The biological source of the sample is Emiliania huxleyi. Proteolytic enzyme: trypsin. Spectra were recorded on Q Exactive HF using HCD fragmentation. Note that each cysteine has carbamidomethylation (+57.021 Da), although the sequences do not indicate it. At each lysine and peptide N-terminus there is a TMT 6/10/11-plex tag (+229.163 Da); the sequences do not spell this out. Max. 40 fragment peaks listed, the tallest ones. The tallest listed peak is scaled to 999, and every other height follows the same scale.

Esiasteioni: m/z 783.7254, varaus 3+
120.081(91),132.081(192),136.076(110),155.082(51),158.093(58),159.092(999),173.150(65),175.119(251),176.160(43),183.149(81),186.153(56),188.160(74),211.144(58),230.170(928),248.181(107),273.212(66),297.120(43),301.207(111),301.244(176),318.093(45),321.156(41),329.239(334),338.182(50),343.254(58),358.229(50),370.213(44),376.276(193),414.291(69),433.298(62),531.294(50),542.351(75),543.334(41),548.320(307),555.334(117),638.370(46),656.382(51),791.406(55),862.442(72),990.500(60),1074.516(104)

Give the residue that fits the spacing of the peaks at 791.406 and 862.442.
Gap of 71.036 observed, consistent with residue mass 71.037 for alanine (A).

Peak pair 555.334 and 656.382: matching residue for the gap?
The residue mass of threonine (T) is 101.048, which matches the gap of 101.048.

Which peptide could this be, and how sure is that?
VPETTSDDWVQANEPLYR
Probability: 99%

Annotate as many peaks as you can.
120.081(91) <unknown>,132.081(192) <unknown>,136.076(110) <Imm-Y>,155.082(51) <unknown>,158.093(58) <y1-17>,159.092(999) <Imm-W>,173.150(65) <unknown>,175.119(251) <y1>,176.160(43) <unknown>,183.149(81) <int(PL-28)>,186.153(56) <unknown>,188.160(74) <unknown>,211.144(58) <int(PL)>,230.170(928) <tag ion>,248.181(107) <unknown>,273.212(66) <unknown>,297.120(43) <unknown>,301.207(111) <unknown>,301.244(176) <a1>,318.093(45) <int(SDD)>,321.156(41) <y2-17>,329.239(334) <b1>,338.182(50) <y2>,343.254(58) <unknown>,358.229(50) <unknown>,370.213(44) <unknown>,376.276(193) <unknown>,414.291(69) <unknown>,433.298(62) <unknown>,531.294(50) <y4-17>,542.351(75) <unknown>,543.334(41) <unknown>,548.320(307) <y4>,555.334(117) <b3>,638.370(46) <b4-18>,656.382(51) <b4>,791.406(55) <y6>,862.442(72) <y7>,990.500(60) <y8>,1074.516(104) <b8>

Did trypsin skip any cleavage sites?
The peptide contains none.

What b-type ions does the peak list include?
b1, b3, b4 and b8.